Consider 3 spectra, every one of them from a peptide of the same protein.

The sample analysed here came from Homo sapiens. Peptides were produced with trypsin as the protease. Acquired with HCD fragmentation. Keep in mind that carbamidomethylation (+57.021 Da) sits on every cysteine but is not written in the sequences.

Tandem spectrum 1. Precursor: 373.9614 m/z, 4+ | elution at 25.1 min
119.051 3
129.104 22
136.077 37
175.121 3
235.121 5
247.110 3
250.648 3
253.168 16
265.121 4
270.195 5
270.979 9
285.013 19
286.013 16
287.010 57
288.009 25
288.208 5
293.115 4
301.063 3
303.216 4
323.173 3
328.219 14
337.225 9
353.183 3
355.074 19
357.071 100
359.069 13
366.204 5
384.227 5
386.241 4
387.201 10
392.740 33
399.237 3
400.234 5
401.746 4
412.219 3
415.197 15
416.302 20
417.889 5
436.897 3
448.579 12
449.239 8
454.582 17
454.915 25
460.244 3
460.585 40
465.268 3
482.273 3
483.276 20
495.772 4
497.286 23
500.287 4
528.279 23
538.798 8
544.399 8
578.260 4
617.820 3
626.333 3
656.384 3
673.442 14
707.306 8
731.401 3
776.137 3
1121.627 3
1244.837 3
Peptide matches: {"IREEYEEKIRK": 0.99}
Labelled peaks: 303.216 [y2] | 416.302 [y3] | 544.399 [y4] | 673.442 [y5] | 337.225 [y5++] | 401.746 [y6++] | 483.276 [y7++] | 460.585 [y10+++] | 270.195 [b2] | 399.237 [b3] | 528.279 [b4] | 129.104 [y1-H2O] | 328.219 [y5-H2O++] | 392.740 [y6-H2O++] | 538.798 [y8-H2O++] | 253.168 [b2-NH3] | 500.287 [a4] | 415.197 [internal-REE] | 578.260 [internal-REEY] | 136.077 [Y immonium]

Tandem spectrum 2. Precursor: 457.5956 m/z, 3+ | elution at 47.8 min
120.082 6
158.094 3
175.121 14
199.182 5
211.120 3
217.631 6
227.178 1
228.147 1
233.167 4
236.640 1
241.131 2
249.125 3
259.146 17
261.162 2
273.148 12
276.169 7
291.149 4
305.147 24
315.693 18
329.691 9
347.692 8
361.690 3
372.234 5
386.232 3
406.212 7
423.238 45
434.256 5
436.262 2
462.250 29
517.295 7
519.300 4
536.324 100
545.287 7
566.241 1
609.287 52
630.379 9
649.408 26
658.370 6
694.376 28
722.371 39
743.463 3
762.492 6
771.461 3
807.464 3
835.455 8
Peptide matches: {"ARSFM[Oxidation]ILIFTR": 0.99}
Labelled peaks: 175.121 [y1] | 276.169 [y2] | 423.238 [y3] | 536.324 [y4] | 649.408 [y5] | 762.492 [y6] | 228.147 [b2] | 158.094 [b3++] | 462.250 [b4] | 609.287 [b5] | 305.147 [b5++] | 722.371 [b6] | 361.690 [b6++] | 835.455 [b7] | 406.212 [y3-NH3] | 519.300 [y4-NH3] | 211.120 [b2-NH3] | 545.287 [b5-CH4SO] | 658.370 [b6-CH4SO] | 771.461 [b7-CH4SO] | 434.256 [a4] | 694.376 [a6] | 807.464 [a7] | 436.262 [precursor-CH4SO+++] | 199.182 [internal-IL-CO] | 227.178 [internal-IL] | 233.167 [internal-IF-CO] | 249.125 [internal-FT] | 261.162 [internal-IF] | 120.082 [F immonium]

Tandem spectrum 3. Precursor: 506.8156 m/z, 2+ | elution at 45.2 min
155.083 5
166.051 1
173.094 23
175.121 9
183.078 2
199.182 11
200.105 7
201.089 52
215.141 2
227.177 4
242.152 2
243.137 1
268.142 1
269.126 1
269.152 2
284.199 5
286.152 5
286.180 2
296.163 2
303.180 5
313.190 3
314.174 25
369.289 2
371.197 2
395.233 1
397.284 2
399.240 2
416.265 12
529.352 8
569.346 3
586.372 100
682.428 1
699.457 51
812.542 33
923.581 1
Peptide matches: {"AQ[Deamidated]LLGLIQR": 0.99}
Labelled peaks: 175.121 [y1] | 303.180 [y2] | 416.265 [y3] | 529.352 [y4] | 586.372 [y5] | 699.457 [y6] | 812.542 [y7] | 201.089 [b2] | 314.174 [b3] | 286.152 [y2-NH3] | 399.240 [y3-NH3] | 569.346 [y5-NH3] | 682.428 [y6-NH3] | 183.078 [b2-H2O] | 296.163 [b3-H2O] | 173.094 [a2] | 286.180 [a3] | 199.182 [internal-LL-CO] | 215.141 [internal-Q[Deamidated]L-CO] | 227.177 [internal-LL] | 242.152 [internal-IQ] | 243.137 [internal-Q[Deamidated]L] | 284.199 [internal-LLG] | 397.284 [internal-LLGL]

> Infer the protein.
GTPase IMAP family member 4 (GIMAP4, Q9NUV9).

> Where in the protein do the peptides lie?
ARSFMILIFTR (145-155), AQLLGLIQR (203-211), IREEYEEKIRK (255-265).

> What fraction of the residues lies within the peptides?
The sequence coverage is 31 of 329 residues, equal to 9%.